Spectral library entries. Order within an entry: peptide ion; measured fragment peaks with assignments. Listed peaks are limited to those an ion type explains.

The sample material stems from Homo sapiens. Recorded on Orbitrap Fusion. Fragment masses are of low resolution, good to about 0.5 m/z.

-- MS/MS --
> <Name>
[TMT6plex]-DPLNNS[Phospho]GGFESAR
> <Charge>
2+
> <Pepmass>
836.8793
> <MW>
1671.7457
ProductMz	Relative intensity	label
345.2	598	b1
609.1	72	y5
648.1	70	y6-H2O
669.2	145	b4
723.3	262	y7
792.5	119	y8-H3PO4
793.5	71	y8-H3PO4+i
828.0	999	precursor-H2O(2+)
852.3	272	b6-H3PO4
906.4	122	y9-H3PO4
1020.3	88	y10-H3PO4
1230.5	950	y12-H3PO4
1242.4	153	b10-H3PO4
1328.4	388	y12
Match confidence: firm